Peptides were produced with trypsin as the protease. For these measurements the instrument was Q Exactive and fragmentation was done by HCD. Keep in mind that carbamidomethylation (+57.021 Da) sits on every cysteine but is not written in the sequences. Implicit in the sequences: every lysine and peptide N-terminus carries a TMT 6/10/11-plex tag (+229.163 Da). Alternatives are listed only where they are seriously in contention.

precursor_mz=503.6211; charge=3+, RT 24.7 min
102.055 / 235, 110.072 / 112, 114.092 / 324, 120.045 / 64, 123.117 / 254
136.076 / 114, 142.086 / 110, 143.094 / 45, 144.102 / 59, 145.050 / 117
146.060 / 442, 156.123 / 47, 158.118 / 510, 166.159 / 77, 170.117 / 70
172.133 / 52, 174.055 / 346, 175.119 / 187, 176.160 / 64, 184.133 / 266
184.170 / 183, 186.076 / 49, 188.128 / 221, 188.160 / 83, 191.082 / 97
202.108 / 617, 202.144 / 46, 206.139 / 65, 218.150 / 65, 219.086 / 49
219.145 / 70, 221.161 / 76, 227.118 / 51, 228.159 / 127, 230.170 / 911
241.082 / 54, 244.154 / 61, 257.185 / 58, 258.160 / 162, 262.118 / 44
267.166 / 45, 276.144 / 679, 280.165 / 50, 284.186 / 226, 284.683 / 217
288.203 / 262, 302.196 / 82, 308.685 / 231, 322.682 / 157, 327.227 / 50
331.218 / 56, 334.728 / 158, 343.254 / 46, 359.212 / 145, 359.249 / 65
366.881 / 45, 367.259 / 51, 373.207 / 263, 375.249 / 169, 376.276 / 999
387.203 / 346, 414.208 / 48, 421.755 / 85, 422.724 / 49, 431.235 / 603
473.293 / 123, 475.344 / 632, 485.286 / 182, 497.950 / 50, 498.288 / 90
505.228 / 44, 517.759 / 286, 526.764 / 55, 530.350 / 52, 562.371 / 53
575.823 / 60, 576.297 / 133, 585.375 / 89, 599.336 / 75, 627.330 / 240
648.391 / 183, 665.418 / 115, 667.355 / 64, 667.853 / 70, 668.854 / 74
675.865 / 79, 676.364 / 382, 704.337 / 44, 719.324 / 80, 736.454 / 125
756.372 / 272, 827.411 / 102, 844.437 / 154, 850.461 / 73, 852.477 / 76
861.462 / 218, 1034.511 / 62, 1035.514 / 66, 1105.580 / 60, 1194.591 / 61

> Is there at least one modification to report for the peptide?
Modified: yes (oxidation to kynurenine on W6).

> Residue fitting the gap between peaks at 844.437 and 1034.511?
The residue mass of tryptophan (W) with oxidation to kynurenine is 190.074, which matches the gap of 190.074.

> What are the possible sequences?
  EREEAW[Trp->Kynurenin]VK 0.90

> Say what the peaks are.
376.276 [y_1] | 230.170 [intact tag] | 475.344 [y_2] | 387.203 [b_4++] | 517.759 [b_6++] | 756.372 [b_4-NH3] | 627.330 [b_3-NH3] | 102.055 [imm E] | 648.391 [y_3-NH3] | 258.160 [b_2++] | 322.682 [b_3++] | 844.437 [b_5] | 359.212 [b_1] | 736.454 [y_4] | 665.418 [y_3] | 827.411 [b_5-NH3] | 498.288 [b_2-NH3] | 1035.514 [b_6 isotope] | 359.249 [y_1-NH3] | 1034.511 [b_6] | 575.823 [y_7++] | 331.218 [a_1] | 497.950 [prec-NH3+++] | 422.724 [b_5++] | 414.208 [b_5-NH3++]

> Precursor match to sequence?
The theoretical m/z is 503.6206, which gives an error of +0.9 ppm.